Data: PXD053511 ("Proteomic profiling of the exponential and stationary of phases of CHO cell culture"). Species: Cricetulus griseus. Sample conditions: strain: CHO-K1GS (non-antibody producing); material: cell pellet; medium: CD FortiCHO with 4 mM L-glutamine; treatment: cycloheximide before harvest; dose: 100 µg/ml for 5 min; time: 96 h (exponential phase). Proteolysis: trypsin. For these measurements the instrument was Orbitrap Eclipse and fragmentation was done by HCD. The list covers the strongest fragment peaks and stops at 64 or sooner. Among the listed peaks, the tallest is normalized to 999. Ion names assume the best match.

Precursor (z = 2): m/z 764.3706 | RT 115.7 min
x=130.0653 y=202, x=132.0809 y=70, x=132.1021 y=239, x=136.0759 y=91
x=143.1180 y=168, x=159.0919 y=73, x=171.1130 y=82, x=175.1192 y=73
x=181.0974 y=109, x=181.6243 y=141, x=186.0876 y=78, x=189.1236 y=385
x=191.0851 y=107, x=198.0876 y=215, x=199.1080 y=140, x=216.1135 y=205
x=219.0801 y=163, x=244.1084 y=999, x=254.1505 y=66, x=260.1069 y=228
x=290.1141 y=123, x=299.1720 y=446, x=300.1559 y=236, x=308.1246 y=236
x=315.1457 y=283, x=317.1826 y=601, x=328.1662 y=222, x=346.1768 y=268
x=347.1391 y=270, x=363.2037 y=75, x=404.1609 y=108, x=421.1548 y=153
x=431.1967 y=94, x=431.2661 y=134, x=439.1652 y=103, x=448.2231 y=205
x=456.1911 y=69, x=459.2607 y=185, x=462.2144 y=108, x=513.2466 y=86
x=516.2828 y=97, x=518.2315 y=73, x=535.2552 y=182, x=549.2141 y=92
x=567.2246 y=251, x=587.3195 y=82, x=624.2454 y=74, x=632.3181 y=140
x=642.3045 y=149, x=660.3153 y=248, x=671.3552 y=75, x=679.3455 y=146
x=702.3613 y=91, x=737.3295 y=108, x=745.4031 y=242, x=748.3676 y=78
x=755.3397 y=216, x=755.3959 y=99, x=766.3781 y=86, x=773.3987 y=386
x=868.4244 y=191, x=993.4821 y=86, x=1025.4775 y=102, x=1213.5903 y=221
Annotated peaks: y1 = 132.1021, y2 = 189.1236, y3 = 317.1826, y4 = 448.2231, y5 = 535.2552, y7 = 755.3397, y8 = 868.4244, y11 = 1213.5903, b2 = 244.1084, b3 = 315.1457, b5 = 513.2466, b6 = 660.3153, b7 = 773.3987, b9 = 993.4821, y2-H2O = 171.1130, y3-H2O = 299.1720, y3-NH3 = 300.1559, y4-NH3 = 431.1967, y5-NH3 = 518.2315, y7-H2O = 737.3295, b6-H2O = 642.3045, b7-H2O = 755.3959, a2 = 216.1135, a6 = 632.3181, a7 = 745.4031, internal-PT-H2O = 181.0974, internal-QG = 186.0876, internal-SM-CO = 191.0851, internal-PT = 199.1080, internal-SM = 219.0801, internal-MQ = 260.1069, internal-GYS-H2O = 290.1141, internal-GYS = 308.1246, internal-PTF-H2O = 328.1662, internal-PTF = 346.1768, internal-SMQ = 347.1391, internal-SMQG = 404.1609, internal-GYSM = 439.1652, internal-PTFI = 459.2607, internal-PTFIG = 516.2828, internal-PTFIGY = 679.3455, Y immonium = 136.0759, W immonium = 159.0919
Peptide call: GWAPTFIGYSMQGL (almost certain, 99%)
Molecular formula: C72H102N16O19S
Cleavages seen: 10 of 13
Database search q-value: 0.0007
Measured neutral mass: 1526.727 Da
Specificity: one end was not made by the enzyme
Residues the ladder does not order: G1-W2, P4-T5, G8-Y9